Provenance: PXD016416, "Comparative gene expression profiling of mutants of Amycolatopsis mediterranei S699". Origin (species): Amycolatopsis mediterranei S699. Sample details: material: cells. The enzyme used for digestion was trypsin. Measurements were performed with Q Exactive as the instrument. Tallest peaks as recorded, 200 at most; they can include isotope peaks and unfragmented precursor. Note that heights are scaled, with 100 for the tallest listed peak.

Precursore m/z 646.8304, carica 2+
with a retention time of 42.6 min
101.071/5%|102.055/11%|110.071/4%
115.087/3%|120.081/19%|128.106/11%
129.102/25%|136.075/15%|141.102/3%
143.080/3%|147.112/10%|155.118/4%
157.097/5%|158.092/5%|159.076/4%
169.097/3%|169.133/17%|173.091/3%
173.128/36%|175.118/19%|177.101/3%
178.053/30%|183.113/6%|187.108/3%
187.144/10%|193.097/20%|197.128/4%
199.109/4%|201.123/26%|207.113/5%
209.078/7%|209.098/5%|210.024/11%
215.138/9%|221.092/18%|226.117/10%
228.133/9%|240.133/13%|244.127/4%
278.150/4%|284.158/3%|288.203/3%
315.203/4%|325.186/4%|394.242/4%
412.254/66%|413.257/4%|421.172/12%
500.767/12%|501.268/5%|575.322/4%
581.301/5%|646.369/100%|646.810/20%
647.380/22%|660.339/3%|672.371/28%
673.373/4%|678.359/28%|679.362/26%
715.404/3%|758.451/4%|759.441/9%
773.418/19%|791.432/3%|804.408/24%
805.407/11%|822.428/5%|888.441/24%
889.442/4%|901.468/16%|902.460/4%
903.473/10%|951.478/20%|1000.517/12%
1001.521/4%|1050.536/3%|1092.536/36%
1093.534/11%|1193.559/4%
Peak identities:
147.112: y1
315.203: y3
412.254: y4
575.322: y5
672.371: y6
773.418: y7
888.441: y8
1092.536: y10
201.123: b2
129.102: y1-H2O
394.242: y4-H2O
183.113: b2-H2O
240.133: b3-H2O
173.128: a2
421.172: TGFD internal
120.081: Imm-F
136.075: Imm-Y
413.257: y4+i
673.373: y6+i
889.442: y8+i
1093.534: y10+i
Likeliest peptide: VTGFDTPYPPAK
Posterior probability: 99%
Bond coverage: 8 of 11
From protein: Pyruvate dehydrogenase E1 component subunit beta (RAM_47270, A0A9R0UE81)
Location: 297-308
Species: Amycolatopsis mediterranei
Observed mass: 1291.646 Da
Order not shown by the fragments: V1-T2, G3-F4, P10-A11